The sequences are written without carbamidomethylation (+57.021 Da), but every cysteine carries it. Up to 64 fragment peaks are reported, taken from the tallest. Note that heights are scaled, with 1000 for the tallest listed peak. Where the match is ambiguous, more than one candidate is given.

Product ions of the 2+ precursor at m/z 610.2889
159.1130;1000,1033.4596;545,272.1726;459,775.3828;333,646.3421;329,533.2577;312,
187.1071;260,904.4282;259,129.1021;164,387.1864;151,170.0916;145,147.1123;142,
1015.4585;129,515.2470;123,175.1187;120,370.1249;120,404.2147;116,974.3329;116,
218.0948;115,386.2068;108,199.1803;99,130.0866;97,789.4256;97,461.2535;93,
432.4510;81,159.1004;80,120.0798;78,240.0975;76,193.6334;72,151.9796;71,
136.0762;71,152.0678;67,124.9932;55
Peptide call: SVEEEIEQEK, confident
Calculated mass: 1218.5616 Da
Error: +1.4 ppm
Backbone bonds with an ion: 7 of 9
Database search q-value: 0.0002
From protein: Intraflagellar transport protein 74 homolog (IFT74, Q96LB3)
Residues: 203-212
Protein's organism: Homo sapiens
Neutral mass: 1218.563 Da
Order not shown by the fragments: S1-V2, Q8-E9
Annotation:
129.1021,y1-18
130.0866,y1-17
147.1123,y1
159.1130,a2
187.1071,b2
386.2068,y3-18
387.1864,y3-17
404.2147,y3
515.2470,y4-18
533.2577,y4
646.3421,y5
775.3828,y6
904.4282,y7
1015.4585,y8-18
1033.4596,y8

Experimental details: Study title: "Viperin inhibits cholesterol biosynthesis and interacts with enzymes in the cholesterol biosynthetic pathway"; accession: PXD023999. Sampled organism(s): Homo sapiens. Recorded for this sample: strain: HEK293T; material: cells; genotype: 3x-FLAG empty vector; treatment: anti-FLAG pull-down; extract: anti-FLAG immunoprecipitation. Proteins were digested with trypsin. How were the spectra acquired? On Orbitrap Fusion, using HCD.